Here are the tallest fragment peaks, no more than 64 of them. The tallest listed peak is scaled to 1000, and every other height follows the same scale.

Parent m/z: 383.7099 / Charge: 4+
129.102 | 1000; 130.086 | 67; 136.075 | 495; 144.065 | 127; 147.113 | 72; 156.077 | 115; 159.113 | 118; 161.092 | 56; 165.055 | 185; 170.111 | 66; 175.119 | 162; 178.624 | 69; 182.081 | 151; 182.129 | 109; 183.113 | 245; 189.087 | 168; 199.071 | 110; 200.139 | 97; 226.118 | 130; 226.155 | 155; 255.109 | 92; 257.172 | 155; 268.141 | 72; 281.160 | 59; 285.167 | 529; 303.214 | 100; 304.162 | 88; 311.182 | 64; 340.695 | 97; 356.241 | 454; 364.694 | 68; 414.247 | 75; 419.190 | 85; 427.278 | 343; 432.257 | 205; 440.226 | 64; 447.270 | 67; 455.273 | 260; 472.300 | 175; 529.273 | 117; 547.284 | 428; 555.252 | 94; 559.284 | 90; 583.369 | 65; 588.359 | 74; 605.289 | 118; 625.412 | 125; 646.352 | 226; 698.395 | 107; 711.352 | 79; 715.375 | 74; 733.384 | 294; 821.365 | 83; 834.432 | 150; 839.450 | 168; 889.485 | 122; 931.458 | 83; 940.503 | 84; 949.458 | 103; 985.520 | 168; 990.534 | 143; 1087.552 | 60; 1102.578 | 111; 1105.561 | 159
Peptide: RQVAKDTSVDREK
Confidence: very high
PTMs: none
Chemical formula: C62H110N22O23
Calculated mass: 1530.8114 Da
Mass error: -0.6 ppm
Explained intensity: 49%
Protein match: tRNA (guanine(26)-N(2))-dimethyltransferase (trm-1, Q23270)
Position in protein: 442-454
Organism: Caenorhabditis elegans
Neutral mass: 1530.810 Da
Specificity: one end was not made by the enzyme
Matched peaks: 129.102 is y_1-18; 130.086 is y_1-17; 147.113 is y_1; 257.172 is a_2; 268.141 is b_2-17; 285.167 is b_2; 340.695 is b_6-18^2; 356.241 is a_3; 414.247 is y_3-18; 427.278 is a_4; 432.257 is y_3; 455.273 is b_4; 529.273 is y_4-18; 547.284 is y_4; 583.369 is b_5; 646.352 is y_5; 698.395 is b_6; 715.375 is y_6-18; 733.384 is y_6; 834.432 is y_7; 949.458 is y_8

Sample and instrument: The sample was prepared from Caenorhabditis elegans. Sample conditions: strain: syp-4::ha(ie29); gfp::cosa-1(meIs8); genotype: HA-tagged SYP-4, GFP-tagged COSA-1; material: meiotic nuclei from germline; time: young adult (48 hours after L1); medium: peptone-enriched nematode growth medium with E. coli OP50; treatment: bait: anti-HA antibody (SYP-4::HA); extract: anti-HA immunoprecipitation, in-gel digestion. Proteins were subjected to digestion with chymotrypsin.